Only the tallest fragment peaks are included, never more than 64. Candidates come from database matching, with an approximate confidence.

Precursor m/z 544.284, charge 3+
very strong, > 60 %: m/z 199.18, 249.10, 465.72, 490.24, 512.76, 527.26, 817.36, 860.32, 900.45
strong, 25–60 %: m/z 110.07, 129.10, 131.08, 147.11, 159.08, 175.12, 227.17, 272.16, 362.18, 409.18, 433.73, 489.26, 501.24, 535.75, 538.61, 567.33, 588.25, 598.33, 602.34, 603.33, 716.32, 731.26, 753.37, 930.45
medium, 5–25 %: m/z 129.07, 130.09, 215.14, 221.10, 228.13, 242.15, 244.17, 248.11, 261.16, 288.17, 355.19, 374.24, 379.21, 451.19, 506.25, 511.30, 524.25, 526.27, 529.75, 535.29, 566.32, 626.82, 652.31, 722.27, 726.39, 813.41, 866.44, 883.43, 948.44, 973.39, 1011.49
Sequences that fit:
#1 [Gln->pyro-Glu]-QHLQIQSSQSHLNK (99%)
Modified residues: cyclisation to pyroglutamate on the N-terminus | Theoretical neutral mass: 1629.8223 Da | Matched intensity: 34% | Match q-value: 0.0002 | Protein match: Glycine N-acyltransferase (Glyat, Q5PQT3) | Species: Rattus norvegicus | Precursor neutral mass: 1629.830 Da
Identified fragments: 110.07 is imm. H | 129.10 is y1-H2O | 130.09 is y1-NH3 | 131.08 is y2²⁺ | 147.11 is y1 | 221.10 is a2 | 249.10 is b2 | 261.16 is y2 | 362.18 is b3 | 374.24 is y3 | 379.21 is internal HLQ | 490.24 is b4 | 506.25 is y9-NH3²⁺ | 511.30 is y4 | 538.61 is p-NH3³⁺ | 598.33 is y5 | 603.33 is b5 | 626.82 is y11-NH3²⁺ | 726.39 is y6 | 813.41 is y7 | 883.43 is y8-NH3 | 900.45 is y8 | 1011.49 is y9-NH3
Likely co-fragmented peptide: SALTQHM[Oxidation]ER, charge 2, m/z 544.76; its peaks: 159.08 is b2 | 175.12 is y1 | 272.16 is b3 | 451.19 is y3 | 588.25 is y4 | 716.32 is y5 | 817.36 is y6 | 930.45 is y7

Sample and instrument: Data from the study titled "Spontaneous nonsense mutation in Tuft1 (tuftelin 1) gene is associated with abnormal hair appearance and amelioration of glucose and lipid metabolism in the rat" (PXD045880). Sample from Rattus norvegicus. Sample details: strain: BXH6 recombinant inbred; material: liver; genotype: Tuft1 nonsense mutant. Protease used: trypsin. MS2 spectra: HCD, acquired on Orbitrap Exploris 480.